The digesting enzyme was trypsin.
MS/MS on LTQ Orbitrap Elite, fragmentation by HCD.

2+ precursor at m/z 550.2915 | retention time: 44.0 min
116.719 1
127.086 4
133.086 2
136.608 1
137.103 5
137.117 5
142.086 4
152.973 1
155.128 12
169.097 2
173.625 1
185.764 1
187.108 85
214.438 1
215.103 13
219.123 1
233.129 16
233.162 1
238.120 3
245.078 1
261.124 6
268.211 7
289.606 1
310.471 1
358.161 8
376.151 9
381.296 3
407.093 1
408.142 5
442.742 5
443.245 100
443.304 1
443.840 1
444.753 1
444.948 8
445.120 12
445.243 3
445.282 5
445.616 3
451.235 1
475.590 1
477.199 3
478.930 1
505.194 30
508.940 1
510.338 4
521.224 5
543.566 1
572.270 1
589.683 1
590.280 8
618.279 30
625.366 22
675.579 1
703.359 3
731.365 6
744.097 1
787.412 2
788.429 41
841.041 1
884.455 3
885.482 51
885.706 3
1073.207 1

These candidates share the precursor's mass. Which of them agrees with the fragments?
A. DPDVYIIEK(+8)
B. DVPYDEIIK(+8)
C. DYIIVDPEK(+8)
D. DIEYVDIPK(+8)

DVPYDEIIK(+8) (B). b and y ions with a match: 2 for A, 9 for B, 1 for C and 3 for D.

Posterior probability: 99%
Peaks accounted for:
  137.117 y1-H2O
  155.128 y1
  187.108 a2
  215.103 b2
  233.129 internal PY-CO
  245.078 internal DE
  261.124 internal PY
  268.211 y2
  358.161 internal DEI
  376.151 internal PYD
  381.296 y3
  408.142 internal YDE
  443.245 y7 2+
  505.194 internal PYDE
  510.338 y4
  521.224 internal YDEI
  618.279 internal PYDEI
  625.366 y5
  731.365 internal PYDEII
  788.429 y6
  885.482 y7